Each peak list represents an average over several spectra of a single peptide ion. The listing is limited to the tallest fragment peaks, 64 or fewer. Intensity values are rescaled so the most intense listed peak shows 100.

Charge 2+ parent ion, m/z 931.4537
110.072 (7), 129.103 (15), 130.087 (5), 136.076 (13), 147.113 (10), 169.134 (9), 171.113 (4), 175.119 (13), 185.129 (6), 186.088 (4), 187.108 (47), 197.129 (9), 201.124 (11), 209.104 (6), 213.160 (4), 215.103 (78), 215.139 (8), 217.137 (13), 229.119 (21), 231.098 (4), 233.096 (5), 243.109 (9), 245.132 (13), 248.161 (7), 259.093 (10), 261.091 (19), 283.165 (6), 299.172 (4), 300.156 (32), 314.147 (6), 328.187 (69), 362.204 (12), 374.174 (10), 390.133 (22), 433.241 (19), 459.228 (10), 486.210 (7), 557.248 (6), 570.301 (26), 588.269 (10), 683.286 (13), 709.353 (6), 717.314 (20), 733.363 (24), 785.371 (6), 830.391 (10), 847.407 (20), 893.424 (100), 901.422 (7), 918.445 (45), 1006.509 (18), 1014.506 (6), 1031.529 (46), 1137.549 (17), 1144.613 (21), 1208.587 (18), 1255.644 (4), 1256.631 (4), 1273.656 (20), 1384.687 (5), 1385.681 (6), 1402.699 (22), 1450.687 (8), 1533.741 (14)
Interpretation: DVLMEEIIAN(deam)YHANTK
Reliability: high
PTMs: deamidation on N10
Formula: C81H128N20O28S
Calculated monoisotopic mass: 1860.8928 Da
Matched intensity: 45%
Bonds covered: 12 of 15
Matched peaks:
110.072 7 imm H
129.103 15 y1-H2O
130.087 5 y1-NH3
136.076 13 imm Y
147.113 10 y1
169.134 9 n/a
171.113 4 n/a
175.119 13 n/a
185.129 6 n/a
186.088 4 n/a
187.108 47 a2
197.129 9 n/a
201.124 11 n/a
209.104 6 n/a
213.160 4 n/a
215.103 78 b2
215.139 8 n/a
217.137 13 n/a
229.119 21 n/a
231.098 4 n/a
233.096 5 n/a
243.109 9 n/a
245.132 13 n/a
248.161 7 y2
259.093 10 n/a
261.091 19 n/a
283.165 6 n/a
299.172 4 n/a
300.156 32 internal-IAN(deam)
314.147 6 n/a
328.187 69 b3
362.204 12 y3
374.174 10 internal-LME
390.133 22 internal-MEE
433.241 19 y4
459.228 10 b4
486.210 7 internal-YHAN
557.248 6 n/a
570.301 26 y5
588.269 10 b5
683.286 13 n/a
709.353 6 n/a
717.314 20 b6
733.363 24 y6
785.371 6 n/a
830.391 10 b7
847.407 20 n/a
893.424 100 n/a
901.422 7 y8-H2O
918.445 45 n/a
1006.509 18 n/a
1014.506 6 n/a
1031.529 46 n/a
1137.549 17 n/a
1144.613 21 n/a
1208.587 18 n/a
1255.644 4 n/a
1256.631 4 y11-H2O
1273.656 20 n/a
1384.687 5 n/a
1385.681 6 y12-H2O
1402.699 22 n/a
1450.687 8 n/a
1533.741 14 n/a

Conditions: Sampled organism(s): Escherichia coli. The method of fragmentation was HCD.